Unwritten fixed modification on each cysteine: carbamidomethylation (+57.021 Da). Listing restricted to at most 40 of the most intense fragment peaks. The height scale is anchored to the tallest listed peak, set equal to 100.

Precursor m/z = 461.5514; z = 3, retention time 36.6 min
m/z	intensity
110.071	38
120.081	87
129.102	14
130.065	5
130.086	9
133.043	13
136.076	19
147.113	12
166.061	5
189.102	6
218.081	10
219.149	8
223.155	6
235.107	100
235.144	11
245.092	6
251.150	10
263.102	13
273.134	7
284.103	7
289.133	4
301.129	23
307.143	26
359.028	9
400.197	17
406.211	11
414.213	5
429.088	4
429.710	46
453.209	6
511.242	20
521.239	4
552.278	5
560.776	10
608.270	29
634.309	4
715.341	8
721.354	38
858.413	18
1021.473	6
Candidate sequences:
1. N(+0.98)FVYHLSDVCK - 0.99
Formula: C62H91N15O19S; Monoisotopic mass: 1381.6336 Da; Intensity explained: 88%; Bonds covered: 10 of 10; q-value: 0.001; Organism: Mus musculus; Residues whose order the peaks leave open: none
Fragment annotation: 147.113 y1, 307.143 y2, 406.211 y3, 521.239 y4, 608.270 y5, 721.354 y6, 858.413 y7, 429.710 y7 2+, 1021.473 y8, 511.242 y8 2+, 560.776 y9 2+, 634.309 y10 2+, 263.102 b2, 129.102 y1-H2O, 130.086 y1-NH3, 289.133 y2-H2O, 245.092 b2-H2O, 235.107 a2, 223.155 int(HL-CO), 251.150 int(HL), 273.134 int(YH-CO), 301.129 int(YH), 400.197 int(VYH), 414.213 int(YHL), 453.209 int(HLSD), 110.071 immonium H, 120.081 immonium F, 133.043 immonium C(cam), 136.076 immonium Y

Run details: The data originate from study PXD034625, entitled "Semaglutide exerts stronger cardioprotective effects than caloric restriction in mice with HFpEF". Origin (species): Mus musculus. Sample conditions: material: blood plasma. Protease: trypsin. Fragmentation mode: HCD.